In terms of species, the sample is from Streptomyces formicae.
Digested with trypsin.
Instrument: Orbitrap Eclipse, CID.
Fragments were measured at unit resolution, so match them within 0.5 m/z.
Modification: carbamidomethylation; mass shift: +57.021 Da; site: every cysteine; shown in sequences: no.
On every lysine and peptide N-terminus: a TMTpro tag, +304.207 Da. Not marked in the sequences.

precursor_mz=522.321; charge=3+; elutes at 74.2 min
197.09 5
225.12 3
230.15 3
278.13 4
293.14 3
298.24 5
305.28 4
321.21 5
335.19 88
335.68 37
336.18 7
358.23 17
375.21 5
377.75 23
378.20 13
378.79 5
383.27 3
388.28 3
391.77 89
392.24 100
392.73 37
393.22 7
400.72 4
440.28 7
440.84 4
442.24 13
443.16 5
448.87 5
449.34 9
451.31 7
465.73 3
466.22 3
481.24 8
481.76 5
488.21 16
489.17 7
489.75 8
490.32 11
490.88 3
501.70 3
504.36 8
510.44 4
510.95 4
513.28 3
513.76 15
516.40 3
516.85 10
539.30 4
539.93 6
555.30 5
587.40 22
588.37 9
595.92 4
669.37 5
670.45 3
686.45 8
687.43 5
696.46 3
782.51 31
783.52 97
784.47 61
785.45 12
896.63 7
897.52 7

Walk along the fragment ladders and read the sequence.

The precursor at m/z 522.321 with charge 3+ has a neutral mass of 1563.941 Da.

y ladder, read from the C-terminal end, beginning with water plus a proton (19.018):
y? 375.21: +356.19 = an open gap
y? 488.21: +113.00 = L/I
y? 587.40: +99.19 = V
y? 686.45: +99.05 = V
y? 783.52: +97.07 = P
y? 896.63: +113.11 = L/I
Difference between MH+ and the last y ion: 668.32 = an open gap

The b series is read from the N-terminus and starts from a proton (1.007):
b1 442.24: +441.23 = H with the terminal +304.21
b2 555.30: +113.06 = L/I
b4 782.51: +227.21 = a mass that would fit A + R, or L/I + N, or Q + V

Across the two ladders, b 555.30 to the complement of y 896.63: 114.03 = N

Sequence with mass gaps: HLNLPVVL<356.19>. I and L are not distinguished.

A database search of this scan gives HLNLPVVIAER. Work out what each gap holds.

- AER: calculated 356.181, observed 356.19
The whole peptide comes to 1563.942 Da, against 1563.941 measured.

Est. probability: 99%
Peak annotations: 392.24 y7^2+ | 783.52 y7 | 391.77 b4^2+ | 335.19 b3^2+ | 784.47 y7 M+1 | 782.51 b4 | 587.40 y5 | 358.23 y3-17 | 488.21 y4 | 442.24 b1 | 588.37 y5 M+1 | 481.24 b6-18^2+ or b6-17^2+ | 686.45 y6 | 489.17 y4 M+1 | 896.63 y8 | 555.30 b2 | 448.87 y8^2+ | 443.16 b1 M+1 | 375.21 y3 | 687.43 y6 M+1 | 595.92 b8^2+